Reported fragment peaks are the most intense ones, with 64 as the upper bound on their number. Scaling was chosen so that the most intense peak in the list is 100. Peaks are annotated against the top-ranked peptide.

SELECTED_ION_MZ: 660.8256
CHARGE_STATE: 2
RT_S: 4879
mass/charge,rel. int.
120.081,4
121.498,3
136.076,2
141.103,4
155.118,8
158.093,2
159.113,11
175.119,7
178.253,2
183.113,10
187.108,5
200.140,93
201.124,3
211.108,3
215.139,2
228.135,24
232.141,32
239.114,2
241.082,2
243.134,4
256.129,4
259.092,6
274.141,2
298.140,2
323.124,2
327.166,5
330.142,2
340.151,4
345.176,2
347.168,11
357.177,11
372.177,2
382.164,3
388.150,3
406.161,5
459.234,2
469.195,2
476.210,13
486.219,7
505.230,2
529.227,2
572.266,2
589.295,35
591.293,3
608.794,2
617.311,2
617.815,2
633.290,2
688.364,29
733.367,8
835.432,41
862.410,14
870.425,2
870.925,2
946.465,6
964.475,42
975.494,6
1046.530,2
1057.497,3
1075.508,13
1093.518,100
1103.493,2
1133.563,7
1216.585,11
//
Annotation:
| m/z | ion |
|---|---|
| 175.12 | y1 +R |
| 232.14 | y2 +G |
| 347.17 | y3 +D |
| 476.21 | y4 +E |
| 589.30 | y5 +L |
| 688.36 | y6 +V |
| 835.43 | y7 +F |
| 964.48 | y8 +E |
| 1093.52 | y9 +E |
| 228.14 | b2 +NI |
| 357.18 | b3 +E |
| 486.22 | b4 +E |
| 633.29 | b5 +F |
| 158.09 | y1-17 |
| 330.14 | y3-17 |
| 572.27 | y5-17 |
| 946.47 | y8-18 |
| 1075.51 | y9-18 |
| 211.11 | b2-17 |
| 340.15 | b3-17 |
| 469.20 | b4-17 |
| 200.14 | a2 |
| 215.14 | IE-28 internal |
| 241.08 | EE-18 internal |
| 243.13 | IE internal |
| 259.09 | EE internal |
| 372.18 | IEE internal |
| 388.15 | EEF-18 internal |
| 406.16 | EEF internal |
| 505.23 | EEFV internal |
| 120.08 | immonium F |
Top candidate: NIEEFVLEDGR
Est. probability: 99%
Could also be: n/a
PTMs: none
Molecular formula: C57H89N15O21
Matched intensity: 79%
Bond coverage: 9 of 10
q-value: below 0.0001
Observed mass: 1319.637 Da

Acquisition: Source organism: Moorella thermoacetica ATCC 39073. Sample details: strain: ATCC 39073. Proteolysis: trypsin. Run on Orbitrap Fusion Lumos, fragmented with HCD.